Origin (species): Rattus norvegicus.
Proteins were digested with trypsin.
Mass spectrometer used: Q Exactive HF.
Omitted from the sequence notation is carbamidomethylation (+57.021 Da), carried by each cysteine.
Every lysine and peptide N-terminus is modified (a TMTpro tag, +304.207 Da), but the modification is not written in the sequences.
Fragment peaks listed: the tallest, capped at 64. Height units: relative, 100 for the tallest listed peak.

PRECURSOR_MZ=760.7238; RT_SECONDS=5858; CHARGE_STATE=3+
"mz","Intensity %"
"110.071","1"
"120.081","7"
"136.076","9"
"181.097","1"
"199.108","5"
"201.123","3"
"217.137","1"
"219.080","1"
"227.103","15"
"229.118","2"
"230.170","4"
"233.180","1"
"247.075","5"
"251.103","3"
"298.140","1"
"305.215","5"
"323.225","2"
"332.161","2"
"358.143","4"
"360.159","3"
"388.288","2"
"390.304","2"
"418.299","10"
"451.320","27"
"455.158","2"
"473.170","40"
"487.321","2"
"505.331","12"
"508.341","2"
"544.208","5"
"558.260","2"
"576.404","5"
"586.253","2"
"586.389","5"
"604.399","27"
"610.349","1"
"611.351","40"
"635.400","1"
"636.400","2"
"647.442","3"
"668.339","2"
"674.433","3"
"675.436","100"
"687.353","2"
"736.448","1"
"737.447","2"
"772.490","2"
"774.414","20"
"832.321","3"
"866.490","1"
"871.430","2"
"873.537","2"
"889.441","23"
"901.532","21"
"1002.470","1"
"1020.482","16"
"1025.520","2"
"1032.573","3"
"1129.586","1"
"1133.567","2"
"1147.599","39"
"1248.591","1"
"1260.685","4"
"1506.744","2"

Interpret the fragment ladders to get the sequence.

In neutral form, the 3+ precursor at m/z 760.7238 has a mass of 2279.150 Da.

Take water plus a proton (19.018) as the start and read the y series from the C-terminus:
y1 451.320: +432.302 = K(+304.21)
y2 611.351: +160.031 = C(+57.02)
y3 774.414: +163.063 = Y
y4 889.441: +115.027 = D
y5 1020.482: +131.041 = M
y6 1133.567: +113.085 = L/I
y7 1248.591: +115.024 = D
Going from the last y ion to the whole peptide (MH+): 1031.57 = a stretch that the mass alone does not identify

With a proton (1.007) as the starting point, the b ladder from the N-terminus reads:
b1 418.299: +417.292 = L/I with the terminal +304.21
b2 505.331: +87.032 = S
b3 604.399: +99.068 = V
b4 675.436: +71.037 = A
b5 772.490: +97.054 = P
b6 901.532: +129.042 = E
b7 1032.573: +131.041 = M
b8 1147.599: +115.026 = D
b9 1260.685: +113.086 = L/I
b11 1506.744: +246.059 = perhaps D + M (order unknown)
(MH+ - H2O) less the final b ion: 755.40 = a stretch that the mass alone does not identify

The matched sequence, LSVAPEMDIMDYCK, has a theoretical mass of 2279.150 Da. Note that the steps do not separate L from I.

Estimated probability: 99%
Peaks accounted for: 451.320 (y1), 611.351 (y2), 774.414 (y3), 889.441 (y4), 1020.482 (y5), 1133.567 (y6), 1248.591 (y7), 418.299 (b1), 505.331 (b2), 604.399 (b3), 675.436 (b4), 772.490 (b5), 901.532 (b6), 1032.573 (b7), 1147.599 (b8), 1260.685 (b9), 1506.744 (b11), 871.430 (y4-H2O), 1002.470 (y5-H2O), 487.321 (b2-H2O), 586.389 (b3-H2O), 1129.586 (b8-H2O), 390.304 (a1), 576.404 (a3), 647.442 (a4), 873.537 (a6), 199.108 (internal PE-CO), 201.123 (internal DI-CO), 219.080 (internal MD-CO), 227.103 (internal PE), 229.118 (internal DI), 247.075 (internal MD), 298.140 (internal APE), 358.143 (internal PEM), 360.159 (internal MDI), 473.170 (internal PEMD), 586.253 (internal PEMDI), 136.076 (imm Y), 305.215 (tag ion)